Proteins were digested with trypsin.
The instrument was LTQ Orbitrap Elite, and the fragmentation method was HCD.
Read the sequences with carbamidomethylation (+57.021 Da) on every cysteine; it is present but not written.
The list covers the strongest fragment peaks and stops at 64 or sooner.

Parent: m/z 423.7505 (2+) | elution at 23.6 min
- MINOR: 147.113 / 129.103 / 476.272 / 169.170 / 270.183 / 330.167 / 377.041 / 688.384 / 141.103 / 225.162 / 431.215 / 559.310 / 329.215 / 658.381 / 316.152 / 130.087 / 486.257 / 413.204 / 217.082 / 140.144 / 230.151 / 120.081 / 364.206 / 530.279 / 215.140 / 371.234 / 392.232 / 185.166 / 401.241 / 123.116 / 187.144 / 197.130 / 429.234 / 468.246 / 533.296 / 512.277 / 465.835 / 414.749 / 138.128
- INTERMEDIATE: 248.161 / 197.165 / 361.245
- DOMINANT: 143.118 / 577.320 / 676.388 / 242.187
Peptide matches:
  VAVTIDTK - 75%
  VAVTDITK - 20%
Two adjacent residues could be the other way round.
Ions assigned under the best match:
y1-H2O+	129.103
y1-NH3+	130.087
a2+	143.118
y1+	147.113
TI-CO internal	187.144
TI-H2O internal	197.130
TI internal	215.140
DT internal	217.082
y2-H2O+	230.151
a3+	242.187
y2+	248.161
b3+	270.183
TID internal	330.167
b4+	371.234
parent-H2O++	414.749
VTID internal	429.234
TIDT internal	431.215
y4+	476.272
y5-H2O+	559.310
y5+	577.320
y6-H2O+	658.381
y6+	676.388